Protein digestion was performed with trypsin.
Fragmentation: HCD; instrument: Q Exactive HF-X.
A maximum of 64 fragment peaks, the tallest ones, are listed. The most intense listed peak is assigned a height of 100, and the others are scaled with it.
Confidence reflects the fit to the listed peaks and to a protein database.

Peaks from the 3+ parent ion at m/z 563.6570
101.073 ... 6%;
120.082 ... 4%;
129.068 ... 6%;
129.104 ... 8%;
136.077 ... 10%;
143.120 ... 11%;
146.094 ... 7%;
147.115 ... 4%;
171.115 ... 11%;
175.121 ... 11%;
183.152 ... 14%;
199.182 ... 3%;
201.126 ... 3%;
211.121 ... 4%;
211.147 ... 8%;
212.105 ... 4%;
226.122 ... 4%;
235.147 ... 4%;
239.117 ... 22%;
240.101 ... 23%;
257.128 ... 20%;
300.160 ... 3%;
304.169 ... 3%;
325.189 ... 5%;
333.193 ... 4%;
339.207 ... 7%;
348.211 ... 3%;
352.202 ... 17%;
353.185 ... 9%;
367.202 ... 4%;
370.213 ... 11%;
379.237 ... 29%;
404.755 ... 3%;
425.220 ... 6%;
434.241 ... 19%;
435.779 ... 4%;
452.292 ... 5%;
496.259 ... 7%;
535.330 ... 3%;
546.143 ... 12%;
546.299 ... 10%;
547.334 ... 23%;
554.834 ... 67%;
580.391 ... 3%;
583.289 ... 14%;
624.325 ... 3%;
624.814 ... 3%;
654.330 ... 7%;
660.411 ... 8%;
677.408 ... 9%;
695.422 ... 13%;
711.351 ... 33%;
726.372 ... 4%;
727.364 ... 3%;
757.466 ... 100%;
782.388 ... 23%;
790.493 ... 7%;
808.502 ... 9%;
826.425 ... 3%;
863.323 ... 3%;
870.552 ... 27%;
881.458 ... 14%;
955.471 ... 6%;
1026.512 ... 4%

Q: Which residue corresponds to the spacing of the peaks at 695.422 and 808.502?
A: Difference 113.080, in line with leucine or isoleucine (L/I) (residue mass 113.084).

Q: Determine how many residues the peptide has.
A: It has 16 residues.

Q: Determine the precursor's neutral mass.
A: 1687.949 Da [(m/z − 1.00728) × 3].

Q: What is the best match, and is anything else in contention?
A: EVKPQLIVAGASAYSR
Match probability: 0.99

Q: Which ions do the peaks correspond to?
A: imm. Q at 101.073, imm. Y at 136.077, y1+ at 175.121, a2+ at 201.126, b3-H2O+ at 339.207, b6++ at 348.211, b7++ at 404.755, y3+ at 425.220, PQLI internal at 452.292, y4+ at 496.259, y5+ at 583.289, y6+ at 654.330, b6-H2O+ at 677.408, b6+ at 695.422, y7+ at 711.351, y8+ at 782.388, b7-H2O+ at 790.493, b7+ at 808.502, y9+ at 881.458

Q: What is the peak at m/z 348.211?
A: Assignment for m/z 348.211: b6++, i.e. the first 6 residues (EVKPQL), charge 2+.